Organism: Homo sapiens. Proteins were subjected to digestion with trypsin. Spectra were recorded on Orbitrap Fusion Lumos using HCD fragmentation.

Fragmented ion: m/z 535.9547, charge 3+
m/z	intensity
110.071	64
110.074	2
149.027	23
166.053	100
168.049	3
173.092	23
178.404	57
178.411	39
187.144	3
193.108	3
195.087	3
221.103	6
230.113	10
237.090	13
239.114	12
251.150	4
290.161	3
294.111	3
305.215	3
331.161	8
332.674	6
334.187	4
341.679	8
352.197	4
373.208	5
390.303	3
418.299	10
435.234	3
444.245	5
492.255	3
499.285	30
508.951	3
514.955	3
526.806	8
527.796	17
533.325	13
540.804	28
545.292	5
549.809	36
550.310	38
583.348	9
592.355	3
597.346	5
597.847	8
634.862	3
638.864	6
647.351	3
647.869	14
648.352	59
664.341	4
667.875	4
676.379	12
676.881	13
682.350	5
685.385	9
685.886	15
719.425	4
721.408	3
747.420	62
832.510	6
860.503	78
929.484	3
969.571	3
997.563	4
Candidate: [+304.2071]-IDDVLHTLTGAM[+15.9949] (0.99)
Modifications: a TMTpro tag on the N-terminus and oxidation on M12; Share of listed intensity explained: 74%; Backbone bonds with an ion: 10 of 11; From protein: Afadin (AFDN, P55196); Location: 759-770; Species: Homo sapiens; Cleavage: one end was not made by the enzyme; Order not shown by the fragments: L8-T9
Peaks accounted for:
110.071	64	H immonium
110.074	2	?
149.027	23	?
166.053	100	y1
168.049	3	?
173.092	23	y2-CH4SO
178.404	57	?
178.411	39	?
187.144	3	?
193.108	3	?
195.087	3	?
221.103	6	internal HT-H2O
230.113	10	y3-CH4SO
237.090	13	y2
239.114	12	internal HT
251.150	4	internal LH
290.161	3	?
294.111	3	y3
305.215	3	cleaved tag
331.161	8	y4-CH4SO
332.674	6	?
334.187	4	internal LHT-H2O
341.679	8	?
352.197	4	internal LHT
373.208	5	internal TLTG
390.303	3	a1
418.299	10	b1
435.234	3	?
444.245	5	y5-CH4SO
492.255	3	?
499.285	30	b6 2+
508.951	3	?
514.955	3	?
526.806	8	?
527.796	17	?
533.325	13	b2
540.804	28	b7-H2O 2+
545.292	5	y6-CH4SO
549.809	36	b7 2+
550.310	38	b7 2+ iso1
583.348	9	?
592.355	3	?
597.346	5	b8-H2O 2+
597.847	8	?
634.862	3	?
638.864	6	?
647.351	3	?
647.869	14	b9-H2O 2+
648.352	59	b3
664.341	4	?
667.875	4	?
676.379	12	b10-H2O 2+
676.881	13	b10-H2O 2+ iso1
682.350	5	y7-CH4SO
685.385	9	b10 2+
685.886	15	?
719.425	4	a4
721.408	3	?
747.420	62	b4
832.510	6	a5
860.503	78	b5
929.484	3	?
969.571	3	a6
997.563	4	b6